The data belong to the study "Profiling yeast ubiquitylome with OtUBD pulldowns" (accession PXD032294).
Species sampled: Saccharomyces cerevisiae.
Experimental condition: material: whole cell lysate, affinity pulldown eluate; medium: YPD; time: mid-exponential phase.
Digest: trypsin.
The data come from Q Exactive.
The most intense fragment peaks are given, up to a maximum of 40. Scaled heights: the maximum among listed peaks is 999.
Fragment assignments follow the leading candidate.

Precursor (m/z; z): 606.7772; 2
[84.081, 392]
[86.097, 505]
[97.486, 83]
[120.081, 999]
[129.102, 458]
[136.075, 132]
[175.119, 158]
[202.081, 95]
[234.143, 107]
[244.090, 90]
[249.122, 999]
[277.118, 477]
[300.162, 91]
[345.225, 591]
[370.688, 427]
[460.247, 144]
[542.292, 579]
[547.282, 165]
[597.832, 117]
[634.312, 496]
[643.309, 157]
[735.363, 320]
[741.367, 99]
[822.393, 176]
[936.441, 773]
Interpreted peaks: y1 at 175.119, y3 at 345.225, y4 at 460.247, y5 at 547.282, y6 at 634.312, y7 at 735.363, y8 at 822.393, y9 at 936.441, b2 at 277.118, a2 at 249.122, int(NS) at 202.081, int(EN) at 244.090, immonium L/I at 86.097, immonium F at 120.081
Match: FENSTSSN[Deamidated]GLR (prob. 99%)
PTMs: deamidation on N8; Elemental formula: C49H77N15O21; Intensity explained: 69%; Protein match: SAGA complex/NuA4 acetyltransferase complex subunit TRA1 (TRA1, P38811); Residues: 205-215; Protein's organism: Saccharomyces cerevisiae; Precursor neutral mass: 1211.540 Da; Residues the ladder does not order: F1-E2, G9-L10